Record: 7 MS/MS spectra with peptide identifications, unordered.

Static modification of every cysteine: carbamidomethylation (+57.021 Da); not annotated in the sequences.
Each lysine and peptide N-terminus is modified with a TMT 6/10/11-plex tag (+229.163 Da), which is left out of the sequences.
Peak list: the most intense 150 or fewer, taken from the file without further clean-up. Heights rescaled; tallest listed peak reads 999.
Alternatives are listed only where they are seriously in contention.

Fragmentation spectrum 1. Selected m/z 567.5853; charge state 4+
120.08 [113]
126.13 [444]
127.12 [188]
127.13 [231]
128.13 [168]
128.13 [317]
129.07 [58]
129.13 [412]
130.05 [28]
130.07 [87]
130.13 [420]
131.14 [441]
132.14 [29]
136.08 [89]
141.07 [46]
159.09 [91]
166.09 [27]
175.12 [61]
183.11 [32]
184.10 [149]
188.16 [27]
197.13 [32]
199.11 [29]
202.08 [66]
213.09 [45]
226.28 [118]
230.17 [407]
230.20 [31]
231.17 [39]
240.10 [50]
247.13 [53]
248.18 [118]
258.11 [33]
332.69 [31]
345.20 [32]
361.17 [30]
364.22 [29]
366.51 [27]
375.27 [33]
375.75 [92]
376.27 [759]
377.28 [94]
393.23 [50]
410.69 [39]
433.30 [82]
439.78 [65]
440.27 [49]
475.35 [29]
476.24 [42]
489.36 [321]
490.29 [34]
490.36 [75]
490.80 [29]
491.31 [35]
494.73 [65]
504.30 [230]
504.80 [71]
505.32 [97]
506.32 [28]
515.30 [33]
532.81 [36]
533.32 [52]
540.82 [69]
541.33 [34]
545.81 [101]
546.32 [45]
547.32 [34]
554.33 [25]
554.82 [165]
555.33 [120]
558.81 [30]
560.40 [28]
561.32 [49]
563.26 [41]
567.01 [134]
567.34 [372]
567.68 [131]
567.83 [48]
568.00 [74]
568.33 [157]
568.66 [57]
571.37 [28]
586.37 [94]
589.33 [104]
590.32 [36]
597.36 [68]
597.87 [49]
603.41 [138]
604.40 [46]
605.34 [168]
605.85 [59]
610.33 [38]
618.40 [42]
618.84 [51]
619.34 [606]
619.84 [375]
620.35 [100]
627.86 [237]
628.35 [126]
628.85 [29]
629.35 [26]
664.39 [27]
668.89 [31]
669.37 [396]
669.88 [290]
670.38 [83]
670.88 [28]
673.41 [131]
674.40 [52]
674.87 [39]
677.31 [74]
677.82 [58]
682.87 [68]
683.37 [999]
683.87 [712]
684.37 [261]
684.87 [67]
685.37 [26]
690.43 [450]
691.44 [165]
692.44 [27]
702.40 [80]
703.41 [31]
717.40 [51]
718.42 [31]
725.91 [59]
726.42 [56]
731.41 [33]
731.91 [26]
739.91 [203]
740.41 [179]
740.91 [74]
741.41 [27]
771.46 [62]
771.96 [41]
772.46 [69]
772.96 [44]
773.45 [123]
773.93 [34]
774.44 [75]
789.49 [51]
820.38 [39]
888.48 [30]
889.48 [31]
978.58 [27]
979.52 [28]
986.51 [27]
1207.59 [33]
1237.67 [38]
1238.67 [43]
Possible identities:
* YKQETEQLVSNLK (confidence 99%)
Modifications: only the fixed ones
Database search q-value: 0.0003
Neutral mass: 2266.312 Da
Stretches of unproven order: none
Ions assigned: 126.13 [tag reporter] | 127.12 [tag reporter] | 127.13 [tag reporter] | 128.13 [tag reporter] | 128.13 [tag reporter] | 129.13 [tag reporter] | 130.13 [tag reporter] | 131.14 [tag reporter] | 132.14 [tag reporter isotope] | 136.08 [immonium Y] | 202.08 [internal-SN] | 230.17 [tag ion] | 231.17 [tag ion isotope] | 240.10 [internal-QE-H2O] | 258.11 [internal-QE] | 375.75 [b2++] | 376.27 [y1] | 377.28 [y1 isotope] | 393.23 [b1] | 439.78 [b3++] | 440.27 [b3++ isotope] | 489.36 [y2] | 490.36 [y2 isotope] | 504.30 [b4++] | 504.80 [b4++ isotope] | 545.81 [b5-H2O++] | 546.32 [b5-H2O++ isotope] | 554.82 [b5++] | 555.33 [b5++ isotope] | 586.37 [y3-NH3] | 603.41 [y3] | 610.33 [b6-H2O++] | 619.34 [b6++] | 619.84 [b6++ isotope] | 620.35 [b6++ 2nd isotope] | 673.41 [y4-NH3] | 683.37 [b7++] | 683.87 [b7++ isotope] | 684.37 [b7++ 2nd isotope] | 684.87 [b7++ 3rd isotope] | 690.43 [y4] | 691.44 [y4 isotope] | 692.44 [y4 2nd isotope] | 739.91 [b8++] | 740.41 [b8++ isotope] | 740.91 [b8++ 2nd isotope] | 741.41 [b8++ 3rd isotope] | 1237.67 [b6] | 1238.67 [b6 isotope]

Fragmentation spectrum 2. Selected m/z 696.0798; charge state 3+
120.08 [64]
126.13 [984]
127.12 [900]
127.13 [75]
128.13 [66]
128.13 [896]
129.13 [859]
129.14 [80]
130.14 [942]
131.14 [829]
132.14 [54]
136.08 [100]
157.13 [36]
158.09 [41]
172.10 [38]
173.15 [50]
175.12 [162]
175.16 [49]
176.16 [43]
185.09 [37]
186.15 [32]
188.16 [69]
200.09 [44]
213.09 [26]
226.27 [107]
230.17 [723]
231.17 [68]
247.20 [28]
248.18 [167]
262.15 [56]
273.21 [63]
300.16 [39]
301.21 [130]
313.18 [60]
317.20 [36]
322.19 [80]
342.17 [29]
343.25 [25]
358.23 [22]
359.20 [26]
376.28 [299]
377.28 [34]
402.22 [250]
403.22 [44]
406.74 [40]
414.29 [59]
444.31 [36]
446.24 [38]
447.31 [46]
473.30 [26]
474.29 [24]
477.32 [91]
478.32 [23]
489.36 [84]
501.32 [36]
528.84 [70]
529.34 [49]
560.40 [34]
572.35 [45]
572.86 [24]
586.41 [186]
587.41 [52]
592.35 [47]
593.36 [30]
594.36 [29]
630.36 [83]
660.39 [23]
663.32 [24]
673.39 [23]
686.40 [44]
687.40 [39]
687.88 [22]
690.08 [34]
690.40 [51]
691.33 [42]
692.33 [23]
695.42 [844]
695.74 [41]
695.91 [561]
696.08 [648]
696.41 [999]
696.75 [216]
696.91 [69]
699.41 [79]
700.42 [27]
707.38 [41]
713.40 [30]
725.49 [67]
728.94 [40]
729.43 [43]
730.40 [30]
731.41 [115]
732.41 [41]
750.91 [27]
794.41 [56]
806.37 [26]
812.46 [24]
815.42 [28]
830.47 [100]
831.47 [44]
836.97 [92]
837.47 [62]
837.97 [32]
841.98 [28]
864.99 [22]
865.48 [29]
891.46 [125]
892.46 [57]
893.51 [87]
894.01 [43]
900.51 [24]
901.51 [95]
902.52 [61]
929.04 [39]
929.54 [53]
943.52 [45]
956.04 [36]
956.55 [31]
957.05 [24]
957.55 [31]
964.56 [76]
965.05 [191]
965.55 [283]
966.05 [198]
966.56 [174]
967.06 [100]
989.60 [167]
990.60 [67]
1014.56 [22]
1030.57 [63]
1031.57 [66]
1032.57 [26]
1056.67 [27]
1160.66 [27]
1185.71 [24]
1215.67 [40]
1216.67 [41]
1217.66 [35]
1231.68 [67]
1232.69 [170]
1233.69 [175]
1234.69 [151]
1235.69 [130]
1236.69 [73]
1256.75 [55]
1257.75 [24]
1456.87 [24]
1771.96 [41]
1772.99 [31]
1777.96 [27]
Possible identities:
* ALSETVAEQSVRPLK (confidence 99%)
Modifications: only the fixed ones
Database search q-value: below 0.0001
Neutral mass: 2085.218 Da
Stretches of unproven order: Q9-R12
Ions assigned: 126.13 [tag reporter] | 127.12 [tag reporter] | 127.13 [tag reporter] | 128.13 [tag reporter] | 128.13 [tag reporter] | 129.13 [tag reporter] | 129.14 [tag reporter] | 130.14 [tag reporter] | 131.14 [tag reporter] | 132.14 [tag reporter isotope] | 230.17 [tag ion] | 231.17 [tag ion isotope] | 273.21 [a1] | 300.16 [internal-VAE] | 301.21 [b1] | 376.28 [y1] | 377.28 [y1 isotope] | 414.29 [b2] | 489.36 [y2] | 501.32 [b3] | 528.84 [y7++] | 586.41 [y3] | 630.36 [b4] | 690.08 [p-H2O+++] | 690.40 [p-NH3+++] | 696.08 [p+++] | 696.41 [p+++ isotope] | 696.75 [p+++ 2nd isotope] | 713.40 [b5-H2O] | 725.49 [y4-NH3] | 728.94 [y11++] | 729.43 [y11++ isotope] | 731.41 [b5] | 732.41 [b5 isotope] | 750.91 [b12++] | 812.46 [b6-H2O] | 830.47 [b6] | 831.47 [b6 isotope] | 836.97 [y13++] | 837.47 [y13++ isotope] | 837.97 [y13++ 2nd isotope] | 893.51 [y14++] | 894.01 [y14++ isotope] | 901.51 [b7] | 902.52 [b7 isotope] | 1030.57 [b8] | 1031.57 [b8 isotope] | 1032.57 [b8 2nd isotope] | 1056.67 [y7] | 1185.71 [y8] | 1256.75 [y9] | 1257.75 [y9 isotope] | 1456.87 [y11]

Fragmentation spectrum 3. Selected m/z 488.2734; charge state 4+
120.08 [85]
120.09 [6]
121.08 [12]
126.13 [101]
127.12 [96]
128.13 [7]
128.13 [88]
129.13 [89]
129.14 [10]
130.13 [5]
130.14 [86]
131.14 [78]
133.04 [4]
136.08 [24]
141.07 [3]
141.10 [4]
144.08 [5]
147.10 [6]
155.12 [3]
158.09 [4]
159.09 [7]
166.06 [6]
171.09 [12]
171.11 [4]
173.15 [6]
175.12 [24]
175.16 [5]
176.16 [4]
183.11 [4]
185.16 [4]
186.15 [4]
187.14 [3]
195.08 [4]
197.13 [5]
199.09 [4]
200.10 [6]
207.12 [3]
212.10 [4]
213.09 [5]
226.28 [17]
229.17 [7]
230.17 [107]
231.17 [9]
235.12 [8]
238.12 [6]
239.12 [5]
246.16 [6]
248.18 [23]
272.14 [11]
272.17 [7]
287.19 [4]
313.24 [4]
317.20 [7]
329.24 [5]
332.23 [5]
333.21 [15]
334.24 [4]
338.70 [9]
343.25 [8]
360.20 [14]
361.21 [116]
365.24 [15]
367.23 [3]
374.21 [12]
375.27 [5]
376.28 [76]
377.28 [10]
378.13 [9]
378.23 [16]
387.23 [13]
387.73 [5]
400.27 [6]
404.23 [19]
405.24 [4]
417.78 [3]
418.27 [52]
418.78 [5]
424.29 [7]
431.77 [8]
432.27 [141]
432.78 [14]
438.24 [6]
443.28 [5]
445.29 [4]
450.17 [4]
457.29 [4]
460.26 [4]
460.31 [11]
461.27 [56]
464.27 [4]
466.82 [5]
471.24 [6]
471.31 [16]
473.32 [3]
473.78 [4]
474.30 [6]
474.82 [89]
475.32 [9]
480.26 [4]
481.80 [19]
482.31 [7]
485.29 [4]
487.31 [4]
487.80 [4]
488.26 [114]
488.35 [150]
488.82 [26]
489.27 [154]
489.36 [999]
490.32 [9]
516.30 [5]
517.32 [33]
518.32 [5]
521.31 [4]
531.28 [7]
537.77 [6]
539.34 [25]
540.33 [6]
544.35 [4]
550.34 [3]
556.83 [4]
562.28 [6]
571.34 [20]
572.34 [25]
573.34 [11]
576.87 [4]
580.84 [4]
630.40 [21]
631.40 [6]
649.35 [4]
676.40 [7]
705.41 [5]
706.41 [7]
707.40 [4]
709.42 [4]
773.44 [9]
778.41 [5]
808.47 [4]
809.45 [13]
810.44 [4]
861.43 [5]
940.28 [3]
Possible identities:
* SSILVFDDAPHYK (confidence 99%)
Modifications: only the fixed ones
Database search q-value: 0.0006
Neutral mass: 1949.064 Da
Stretches of unproven order: V5-F6, D8-A9
Ions assigned: 120.08 [immonium F] | 121.08 [immonium F isotope] | 126.13 [tag reporter] | 127.12 [tag reporter] | 128.13 [tag reporter] | 128.13 [tag reporter] | 129.13 [tag reporter] | 129.14 [tag reporter] | 130.13 [tag reporter] | 130.14 [tag reporter] | 131.14 [tag reporter] | 136.08 [immonium Y] | 230.17 [tag ion] | 231.17 [tag ion isotope] | 317.20 [b1] | 338.70 [y3++] | 376.28 [y1] | 377.28 [y1 isotope] | 378.13 [internal-FDD] | 387.23 [y4++] | 387.73 [y4++ isotope] | 404.23 [b2] | 405.24 [b2 isotope] | 480.26 [y6++] | 517.32 [b3] | 518.32 [b3 isotope] | 537.77 [y7++] | 539.34 [y2] | 630.40 [b4] | 676.40 [y3] | 773.44 [y4]

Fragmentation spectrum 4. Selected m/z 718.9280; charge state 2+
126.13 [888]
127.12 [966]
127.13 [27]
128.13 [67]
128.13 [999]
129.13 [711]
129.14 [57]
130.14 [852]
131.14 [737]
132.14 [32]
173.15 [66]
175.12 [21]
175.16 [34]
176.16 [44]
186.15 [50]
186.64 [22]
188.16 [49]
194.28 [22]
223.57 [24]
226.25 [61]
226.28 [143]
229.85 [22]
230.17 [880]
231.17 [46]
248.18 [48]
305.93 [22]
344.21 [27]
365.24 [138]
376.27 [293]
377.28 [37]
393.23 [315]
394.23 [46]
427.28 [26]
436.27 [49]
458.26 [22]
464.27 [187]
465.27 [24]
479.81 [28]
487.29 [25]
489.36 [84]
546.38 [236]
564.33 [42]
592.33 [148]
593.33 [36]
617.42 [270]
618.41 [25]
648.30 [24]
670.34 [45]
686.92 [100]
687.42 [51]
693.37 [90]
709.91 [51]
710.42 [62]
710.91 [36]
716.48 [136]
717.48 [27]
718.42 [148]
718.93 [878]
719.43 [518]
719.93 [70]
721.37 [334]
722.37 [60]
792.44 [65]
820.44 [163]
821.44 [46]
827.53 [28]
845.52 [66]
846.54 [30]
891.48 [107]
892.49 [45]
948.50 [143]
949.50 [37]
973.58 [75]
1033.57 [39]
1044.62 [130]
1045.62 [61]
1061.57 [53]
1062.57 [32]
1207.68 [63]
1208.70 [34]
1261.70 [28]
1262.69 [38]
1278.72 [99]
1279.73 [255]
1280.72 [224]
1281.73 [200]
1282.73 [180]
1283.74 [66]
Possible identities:
* YAQEVAGLK (confidence 99%)
Modifications: only the fixed ones
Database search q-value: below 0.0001
Neutral mass: 1435.841 Da
Stretches of unproven order: none
Ions assigned: 126.13 [tag reporter] | 127.12 [tag reporter] | 127.13 [tag reporter] | 128.13 [tag reporter] | 128.13 [tag reporter] | 129.13 [tag reporter] | 129.14 [tag reporter] | 130.14 [tag reporter] | 131.14 [tag reporter] | 132.14 [tag reporter isotope] | 230.17 [tag ion] | 231.17 [tag ion isotope] | 365.24 [a1] | 376.27 [y1] | 377.28 [y1 isotope] | 393.23 [b1] | 394.23 [b1 isotope] | 436.27 [a2] | 464.27 [b2] | 465.27 [b2 isotope] | 487.29 [y7++] | 489.36 [y2] | 546.38 [y3] | 564.33 [a3] | 592.33 [b3] | 593.33 [b3 isotope] | 617.42 [y4] | 693.37 [a4] | 709.91 [p-H2O++] | 710.42 [p-NH3++] | 716.48 [y5] | 718.93 [p++] | 719.43 [p++ isotope] | 719.93 [p++ 2nd isotope] | 721.37 [b4] | 722.37 [b4 isotope] | 792.44 [a5] | 820.44 [b5] | 821.44 [b5 isotope] | 827.53 [y6-H2O] | 845.52 [y6] | 891.48 [b6] | 892.49 [b6 isotope] | 948.50 [b7] | 949.50 [b7 isotope] | 973.58 [y7] | 1044.62 [y8] | 1045.62 [y8 isotope] | 1061.57 [b8] | 1062.57 [b8 isotope]

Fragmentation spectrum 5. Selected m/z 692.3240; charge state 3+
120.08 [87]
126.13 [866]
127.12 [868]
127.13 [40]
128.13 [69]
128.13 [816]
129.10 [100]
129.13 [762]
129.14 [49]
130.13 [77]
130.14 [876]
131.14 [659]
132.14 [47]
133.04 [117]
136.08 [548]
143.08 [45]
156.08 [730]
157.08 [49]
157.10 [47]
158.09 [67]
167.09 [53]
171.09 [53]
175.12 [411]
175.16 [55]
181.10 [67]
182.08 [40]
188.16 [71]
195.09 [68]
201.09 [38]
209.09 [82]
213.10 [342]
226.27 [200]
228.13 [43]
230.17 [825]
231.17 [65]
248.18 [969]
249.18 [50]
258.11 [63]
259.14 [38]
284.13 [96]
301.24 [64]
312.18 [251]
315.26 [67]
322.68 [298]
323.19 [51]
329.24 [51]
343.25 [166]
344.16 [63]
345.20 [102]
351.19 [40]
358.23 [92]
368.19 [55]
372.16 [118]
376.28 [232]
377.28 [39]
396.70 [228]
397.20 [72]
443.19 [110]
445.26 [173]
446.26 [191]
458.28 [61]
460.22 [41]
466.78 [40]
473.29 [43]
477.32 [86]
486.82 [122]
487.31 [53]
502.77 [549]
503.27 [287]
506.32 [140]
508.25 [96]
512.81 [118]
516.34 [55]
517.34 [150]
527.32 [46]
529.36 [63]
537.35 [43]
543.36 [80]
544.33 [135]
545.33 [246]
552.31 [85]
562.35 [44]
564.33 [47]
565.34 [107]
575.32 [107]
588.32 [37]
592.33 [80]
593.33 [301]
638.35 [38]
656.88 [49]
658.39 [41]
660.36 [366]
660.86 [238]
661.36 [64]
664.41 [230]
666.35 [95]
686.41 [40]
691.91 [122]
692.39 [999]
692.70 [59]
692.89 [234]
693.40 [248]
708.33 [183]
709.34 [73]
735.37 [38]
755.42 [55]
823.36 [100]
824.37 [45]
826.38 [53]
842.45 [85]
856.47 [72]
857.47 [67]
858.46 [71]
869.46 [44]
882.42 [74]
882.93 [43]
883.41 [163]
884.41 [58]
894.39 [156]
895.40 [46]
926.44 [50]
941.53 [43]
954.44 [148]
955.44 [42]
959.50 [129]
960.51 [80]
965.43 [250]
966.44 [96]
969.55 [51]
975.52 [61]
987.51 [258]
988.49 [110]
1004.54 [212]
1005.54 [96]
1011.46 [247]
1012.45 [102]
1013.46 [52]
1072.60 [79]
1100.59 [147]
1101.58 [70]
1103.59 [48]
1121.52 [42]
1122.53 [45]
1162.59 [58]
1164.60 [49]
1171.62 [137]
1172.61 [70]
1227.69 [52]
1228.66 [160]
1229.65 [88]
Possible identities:
* IYCCGAGVAADAEMTTR (confidence 99%)
Modifications: only the fixed ones
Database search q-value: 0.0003
Neutral mass: 2073.950 Da
Stretches of unproven order: A12-E13, M14-T16
Ions assigned: 126.13 [tag reporter] | 127.12 [tag reporter] | 127.13 [tag reporter] | 128.13 [tag reporter] | 128.13 [tag reporter] | 129.13 [tag reporter] | 129.14 [tag reporter] | 130.13 [tag reporter] | 130.14 [tag reporter] | 131.14 [tag reporter] | 132.14 [tag reporter isotope] | 133.04 [immonium C(cam)] | 136.08 [immonium Y] | 158.09 [y1-NH3] | 175.12 [y1] | 228.13 [internal-AGV] | 230.17 [tag ion] | 231.17 [tag ion isotope] | 258.11 [internal-AAD] | 259.14 [y2-NH3] | 315.26 [a1] | 343.25 [b1] | 506.32 [b2] | 508.25 [y4] | 638.35 [a3] | 666.35 [b3] | 708.33 [y6] | 823.36 [y7] | 824.37 [y7 isotope] | 826.38 [b4] | 883.41 [b5] | 884.41 [b5 isotope] | 894.39 [y8] | 895.40 [y8 isotope] | 926.44 [a6] | 954.44 [b6] | 955.44 [b6 isotope] | 965.43 [y9] | 966.44 [y9 isotope] | 1011.46 [b7] | 1012.45 [b7 isotope] | 1013.46 [b7 2nd isotope] | 1121.52 [y11] | 1122.53 [y11 isotope]

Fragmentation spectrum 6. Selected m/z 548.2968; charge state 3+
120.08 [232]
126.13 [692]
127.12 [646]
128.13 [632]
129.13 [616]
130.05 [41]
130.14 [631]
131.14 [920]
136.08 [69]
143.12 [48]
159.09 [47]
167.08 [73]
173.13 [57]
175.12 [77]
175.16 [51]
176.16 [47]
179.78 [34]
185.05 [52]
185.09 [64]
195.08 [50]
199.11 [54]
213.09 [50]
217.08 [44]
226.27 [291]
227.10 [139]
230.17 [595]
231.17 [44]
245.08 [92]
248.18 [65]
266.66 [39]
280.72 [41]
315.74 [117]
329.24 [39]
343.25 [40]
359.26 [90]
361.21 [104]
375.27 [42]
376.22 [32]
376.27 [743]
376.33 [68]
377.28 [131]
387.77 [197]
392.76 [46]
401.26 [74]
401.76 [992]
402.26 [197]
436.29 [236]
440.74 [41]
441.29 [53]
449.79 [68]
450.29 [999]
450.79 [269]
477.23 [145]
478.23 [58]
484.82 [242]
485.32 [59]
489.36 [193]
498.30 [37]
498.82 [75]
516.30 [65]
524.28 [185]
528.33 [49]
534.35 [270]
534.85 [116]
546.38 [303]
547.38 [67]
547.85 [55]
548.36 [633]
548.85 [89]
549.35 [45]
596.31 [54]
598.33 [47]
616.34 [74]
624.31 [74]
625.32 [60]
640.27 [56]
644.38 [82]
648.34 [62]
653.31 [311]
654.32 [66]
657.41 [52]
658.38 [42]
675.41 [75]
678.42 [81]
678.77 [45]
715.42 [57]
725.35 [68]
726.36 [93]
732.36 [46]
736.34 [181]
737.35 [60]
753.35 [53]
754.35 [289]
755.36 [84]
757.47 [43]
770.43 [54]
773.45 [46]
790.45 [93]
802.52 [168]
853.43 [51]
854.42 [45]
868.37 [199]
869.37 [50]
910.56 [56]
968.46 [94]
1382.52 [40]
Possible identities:
* MYETVDEGLK (confidence 99%)
Modifications: only the fixed ones
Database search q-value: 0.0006
Neutral mass: 1641.869 Da
Stretches of unproven order: none
Ions assigned: 126.13 [tag reporter] | 127.12 [tag reporter] | 128.13 [tag reporter] | 129.13 [tag reporter] | 130.14 [tag reporter] | 131.14 [tag reporter] | 136.08 [immonium Y] | 230.17 [tag ion] | 231.17 [tag ion isotope] | 361.21 [b1] | 376.27 [y1] | 377.28 [y1 isotope] | 489.36 [y2] | 524.28 [b2] | 546.38 [y3] | 547.38 [y3 isotope] | 653.31 [b3] | 654.32 [b3 isotope] | 657.41 [y4-H2O] | 726.36 [a4] | 736.34 [b4-H2O] | 754.35 [b4] | 755.36 [b4 isotope] | 790.45 [y5] | 853.43 [b5] | 854.42 [b5 isotope] | 968.46 [b6]

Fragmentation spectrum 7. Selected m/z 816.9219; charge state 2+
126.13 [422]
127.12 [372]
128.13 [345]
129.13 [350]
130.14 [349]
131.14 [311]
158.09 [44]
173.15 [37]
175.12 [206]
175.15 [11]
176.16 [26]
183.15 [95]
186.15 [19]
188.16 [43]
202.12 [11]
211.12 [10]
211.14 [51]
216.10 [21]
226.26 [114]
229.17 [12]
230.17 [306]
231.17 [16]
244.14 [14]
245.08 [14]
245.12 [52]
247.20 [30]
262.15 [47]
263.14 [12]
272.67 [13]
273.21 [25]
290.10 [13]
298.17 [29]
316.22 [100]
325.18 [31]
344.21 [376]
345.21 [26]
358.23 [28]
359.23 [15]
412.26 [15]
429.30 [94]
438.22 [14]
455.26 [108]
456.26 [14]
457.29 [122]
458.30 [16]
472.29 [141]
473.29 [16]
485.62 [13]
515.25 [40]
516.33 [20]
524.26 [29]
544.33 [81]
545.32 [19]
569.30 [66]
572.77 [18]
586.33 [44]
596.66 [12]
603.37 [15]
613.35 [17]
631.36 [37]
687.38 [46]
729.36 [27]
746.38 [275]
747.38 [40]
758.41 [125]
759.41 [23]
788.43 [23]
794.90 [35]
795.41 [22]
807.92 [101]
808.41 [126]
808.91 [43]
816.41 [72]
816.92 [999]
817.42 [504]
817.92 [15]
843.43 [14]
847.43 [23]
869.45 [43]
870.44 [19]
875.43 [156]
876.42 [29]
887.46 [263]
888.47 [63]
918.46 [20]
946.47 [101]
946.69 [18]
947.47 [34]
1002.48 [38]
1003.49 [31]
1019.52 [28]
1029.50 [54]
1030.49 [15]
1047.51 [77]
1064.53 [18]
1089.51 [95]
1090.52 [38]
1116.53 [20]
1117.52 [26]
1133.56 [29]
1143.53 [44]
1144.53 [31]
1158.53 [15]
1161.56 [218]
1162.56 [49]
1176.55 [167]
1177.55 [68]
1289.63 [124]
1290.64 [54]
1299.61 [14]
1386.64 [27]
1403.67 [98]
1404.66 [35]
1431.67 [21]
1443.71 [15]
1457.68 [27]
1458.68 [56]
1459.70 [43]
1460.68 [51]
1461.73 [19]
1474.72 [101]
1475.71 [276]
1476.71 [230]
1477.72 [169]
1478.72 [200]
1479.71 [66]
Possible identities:
* NLSSDEATNPISR (confidence 99%)
Modifications: only the fixed ones
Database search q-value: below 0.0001
Neutral mass: 1631.829 Da
Stretches of unproven order: P10-I11
Ions assigned: 126.13 [tag reporter] | 127.12 [tag reporter] | 128.13 [tag reporter] | 129.13 [tag reporter] | 130.14 [tag reporter] | 131.14 [tag reporter] | 158.09 [y1-NH3] | 175.12 [y1] | 183.15 [internal-PI-CO] | 211.14 [internal-PI] | 216.10 [internal-TN] | 230.17 [tag ion] | 231.17 [tag ion isotope] | 244.14 [y2-H2O] | 245.08 [internal-DE] | 245.12 [y2-NH3] | 262.15 [y2] | 290.10 [internal-SSD] | 298.17 [internal-PIS] | 316.22 [a1] | 325.18 [internal-NPI] | 344.21 [b1] | 429.30 [a2] | 455.26 [y4-NH3] | 456.26 [y4-NH3 isotope] | 457.29 [b2] | 458.30 [b2 isotope] | 472.29 [y4] | 473.29 [y4 isotope] | 516.33 [a3] | 544.33 [b3] | 545.32 [b3 isotope] | 569.30 [y5-NH3] | 586.33 [y5] | 613.35 [b4-H2O] | 631.36 [b4] | 687.38 [y6] | 729.36 [b5-NH3] | 746.38 [b5] | 747.38 [b5 isotope] | 758.41 [y7] | 759.41 [y7 isotope] | 807.92 [p-H2O++] | 808.41 [p-NH3++] | 808.91 [p-NH3++ isotope] | 816.92 [p++] | 817.42 [p++ isotope] | 817.92 [p++ 2nd isotope] | 847.43 [a6] | 869.45 [y8-H2O] | 870.44 [y8-H2O isotope] | 875.43 [b6] | 887.46 [y8] | 946.47 [b7] | 947.47 [b7 isotope] | 1002.48 [y9] | 1003.49 [y9 isotope] | 1019.52 [a8] | 1029.50 [b8-H2O] | 1030.49 [b8-NH3] | 1047.51 [b8] | 1089.51 [y10] | 1133.56 [a9] | 1158.53 [y11-H2O] | 1161.56 [b9] | 1162.56 [b9 isotope] | 1176.55 [y11] | 1177.55 [y11 isotope] | 1289.63 [y12] | 1290.64 [y12 isotope]

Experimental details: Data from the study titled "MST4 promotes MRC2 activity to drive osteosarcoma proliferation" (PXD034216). Sample organism: Homo sapiens. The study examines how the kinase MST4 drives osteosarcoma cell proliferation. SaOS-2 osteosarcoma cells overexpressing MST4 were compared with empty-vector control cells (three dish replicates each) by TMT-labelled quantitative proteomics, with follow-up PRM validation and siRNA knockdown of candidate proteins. Conditions of this sample: strain: SaOS-2; material: osteosarcoma cells; tmt mix: MST4 overexpression and empty vector control, three replicates each. Protease for the digest: trypsin. Instrument: Orbitrap Fusion (fragmentation by HCD).